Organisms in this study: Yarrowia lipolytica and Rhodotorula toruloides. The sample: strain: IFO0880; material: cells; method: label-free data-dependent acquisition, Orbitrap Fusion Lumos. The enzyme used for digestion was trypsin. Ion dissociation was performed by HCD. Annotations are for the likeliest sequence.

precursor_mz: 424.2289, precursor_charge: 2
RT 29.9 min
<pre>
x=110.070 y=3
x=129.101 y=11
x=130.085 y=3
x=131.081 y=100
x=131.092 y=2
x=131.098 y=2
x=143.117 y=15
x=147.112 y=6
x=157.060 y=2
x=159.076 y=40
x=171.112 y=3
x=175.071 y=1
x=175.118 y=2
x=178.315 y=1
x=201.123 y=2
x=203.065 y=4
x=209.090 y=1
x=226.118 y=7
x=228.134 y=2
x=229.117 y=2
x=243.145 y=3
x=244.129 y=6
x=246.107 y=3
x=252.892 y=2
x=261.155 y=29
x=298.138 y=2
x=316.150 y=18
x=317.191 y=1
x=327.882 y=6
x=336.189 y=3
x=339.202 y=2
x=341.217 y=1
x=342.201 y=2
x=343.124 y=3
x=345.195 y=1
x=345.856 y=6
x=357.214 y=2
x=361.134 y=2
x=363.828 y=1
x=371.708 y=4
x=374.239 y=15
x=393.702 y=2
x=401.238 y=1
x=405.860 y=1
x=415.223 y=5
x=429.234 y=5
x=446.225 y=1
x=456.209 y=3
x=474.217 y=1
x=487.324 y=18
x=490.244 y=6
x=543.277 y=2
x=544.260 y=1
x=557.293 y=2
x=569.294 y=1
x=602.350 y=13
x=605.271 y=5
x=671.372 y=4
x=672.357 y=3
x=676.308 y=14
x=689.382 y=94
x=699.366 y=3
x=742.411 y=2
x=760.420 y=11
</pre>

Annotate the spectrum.
y(1)-H2O = 129.101 | y(1)-NH3 = 130.085 | a(2) = 131.081 | y(1) = 147.112 | b(2) = 159.076 | internal-SD-CO = 175.071 | internal-DL-CO = 201.123 | internal-SD = 203.065 | internal-LN = 228.134 | internal-DL = 229.117 | y(2)-H2O = 243.145 | y(2)-NH3 = 244.129 | b(3) = 246.107 | y(2) = 261.155 | internal-SDL-H2O = 298.138 | internal-SDL = 316.150 | y(6)-H2O^2 = 336.189 | internal-LLN = 341.217 | internal-DLL = 342.201 | b(4)-H2O = 343.124 | y(6)^2 = 345.195 | y(3)-NH3 = 357.214 | b(4) = 361.134 | y(7)-H2O^2 = 371.708 | y(3) = 374.239 | prec-H2O^2 = 415.223 | internal-SDLL = 429.234 | a(5) = 446.225 | b(5)-H2O = 456.209 | b(5) = 474.217 | y(4) = 487.324 | b(6)-H2O = 569.294 | y(5) = 602.350 | y(6)-H2O = 671.372 | y(6)-NH3 = 672.357 | y(6) = 689.382 | y(7)-H2O = 742.411 | y(7) = 760.420

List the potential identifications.
SASDLLNK
How sure: very high
Other possibilities: none found

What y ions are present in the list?
y1, y2, y3, y4, y5, y6 and y7.

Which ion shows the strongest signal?
Ion a(2) is the peak at m/z 131.081: the first 2 residues (SA), charge 1+, minus CO.

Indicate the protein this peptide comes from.
Voltage-dependent ion-selective channel (Rt10032_c13g4990, A0A511KKS7, Rhodotorula toruloides), residues 28 to 35; number of other genes with the same peptide: 2.